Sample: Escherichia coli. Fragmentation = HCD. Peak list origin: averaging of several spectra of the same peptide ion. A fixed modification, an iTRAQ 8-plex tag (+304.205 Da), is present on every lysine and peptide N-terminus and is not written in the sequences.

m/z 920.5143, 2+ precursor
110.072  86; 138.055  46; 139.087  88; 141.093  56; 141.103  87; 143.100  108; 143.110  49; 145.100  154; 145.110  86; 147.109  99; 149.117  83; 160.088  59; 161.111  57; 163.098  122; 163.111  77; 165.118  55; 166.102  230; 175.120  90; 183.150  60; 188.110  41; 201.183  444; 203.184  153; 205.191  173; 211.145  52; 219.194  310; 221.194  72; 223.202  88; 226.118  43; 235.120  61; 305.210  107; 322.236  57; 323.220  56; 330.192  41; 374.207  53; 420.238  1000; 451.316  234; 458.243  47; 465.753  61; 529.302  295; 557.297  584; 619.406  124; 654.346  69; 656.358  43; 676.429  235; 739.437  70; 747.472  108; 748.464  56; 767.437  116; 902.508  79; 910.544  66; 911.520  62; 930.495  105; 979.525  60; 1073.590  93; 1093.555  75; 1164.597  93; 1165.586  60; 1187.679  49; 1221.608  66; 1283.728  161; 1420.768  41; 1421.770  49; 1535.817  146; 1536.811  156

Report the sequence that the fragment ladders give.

Neutral mass 1839.014 Da (precursor m/z 920.5143, 2+).

y series, reading in from the C-terminus, initial value water plus a proton (19.018):
y1 451.316: +432.298 = K(+304.21)
y3 619.406: +168.090 = a gap that could be A + P
y4 676.429: +57.023 = G
y5 747.472: +71.043 = A
y7 1073.590: +326.118 = a mass that would fit Y + Y
y9 1283.728: +210.138 = a gap that could be L/I + P
y10 1420.768: +137.040 = H
From the final y ion to the whole peptide (MH+): 419.25 = D with the terminal +304.21

From the N-terminus, the b series, with one proton (1.007) as its origin:
b1 420.238: +419.231 = D with the terminal +304.21
b2 557.297: +137.059 = H
b3 654.346: +97.049 = P
b4 767.437: +113.091 = L/I
b5 930.495: +163.058 = Y
b6 1093.555: +163.060 = Y
b7 1164.597: +71.042 = A
b8 1221.608: +57.011 = G
From the last b ion to the whole peptide (MH+ - H2O): 600.40 = an unassigned stretch

Sequence with mass gaps: DHPLYYAG{168.090}K. L stands for leucine or isoleucine, which have the same mass.

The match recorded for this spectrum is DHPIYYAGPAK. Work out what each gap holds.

- PA: calculated 168.090, observed 168.090
Peptide mass: 1839.014 Da (calculated).

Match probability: 99%
Labelled peaks:
451.316 → y1 +K
619.406 → y3 +PA
676.429 → y4 +G
747.472 → y5 +A
1073.590 → y7 +YY
1283.728 → y9 +PI
1420.768 → y10 +H
420.238 → b1 +D
557.297 → b2 +H
654.346 → b3 +P
767.437 → b4 +I
930.495 → b5 +Y
465.753 → b5^2+
1093.555 → b6 +Y
1164.597 → b7 +A
1221.608 → b8 +G
529.302 → a2
739.437 → a4
902.508 → a5
183.150 → internal PI-CO
211.145 → internal PI
226.118 → internal AGP
235.120 → internal HP
374.207 → internal PIY
110.072 → immonium H
305.210 → whole tag
748.464 → y5 iso1
1165.586 → b7 iso1
1421.770 → y10 iso1